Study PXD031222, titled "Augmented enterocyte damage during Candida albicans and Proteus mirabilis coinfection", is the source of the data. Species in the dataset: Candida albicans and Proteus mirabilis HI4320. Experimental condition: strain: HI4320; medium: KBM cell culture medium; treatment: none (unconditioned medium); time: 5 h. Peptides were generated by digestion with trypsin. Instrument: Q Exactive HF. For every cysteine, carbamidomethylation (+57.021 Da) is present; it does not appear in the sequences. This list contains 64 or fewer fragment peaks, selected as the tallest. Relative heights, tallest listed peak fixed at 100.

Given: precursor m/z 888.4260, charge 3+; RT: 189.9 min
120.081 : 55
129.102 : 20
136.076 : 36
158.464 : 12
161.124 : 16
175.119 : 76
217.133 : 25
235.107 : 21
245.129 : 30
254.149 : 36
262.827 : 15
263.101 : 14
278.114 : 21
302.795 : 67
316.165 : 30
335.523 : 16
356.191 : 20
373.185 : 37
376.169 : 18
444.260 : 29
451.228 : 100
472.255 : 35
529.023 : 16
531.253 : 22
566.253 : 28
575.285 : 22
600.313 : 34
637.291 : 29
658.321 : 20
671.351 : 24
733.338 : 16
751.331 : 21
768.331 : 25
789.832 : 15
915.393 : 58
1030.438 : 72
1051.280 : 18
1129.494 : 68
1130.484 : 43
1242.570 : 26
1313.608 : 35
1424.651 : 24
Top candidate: ASIYNAMPFAGVQALVDFMADFER
Probability correct: 90%
Competing matches: nothing close
Chemical formula: C121H179N29O35S2; Calculated mass: 2662.2560 Da; Mass error: +0.1 ppm; Explained intensity: 75%; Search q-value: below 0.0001; Protein: Phosphoserine aminotransferase (serC, B4ET24); Taxon: Proteus mirabilis; Precursor neutral mass: 2662.256 Da; Order not shown by the fragments: A1-M7, P8-Q13, F22-E23
Interpreted peaks:
451.23  y_3
175.12  y_1
1030.44  y_8
1129.49  y_9
915.39  y_7
120.08  imm(F)
373.19  int PFAG
136.08  imm(Y)
254.15  b_3-H2O
472.26  int PFAGV
1313.61  y_11
600.31  int PFAGVQ
316.17  int PFA
245.13  int PF
637.29  y_5
566.25  y_4
1242.57  y_10
768.33  y_6
217.13  int PF-CO
1424.65  y_12-NH3
531.25  b_5-H2O
751.33  b_7
278.11  int YN
235.11  int DF-CO
356.19  int AGVQ
376.17  int MPF
733.34  b_7-H2O
263.10  int DF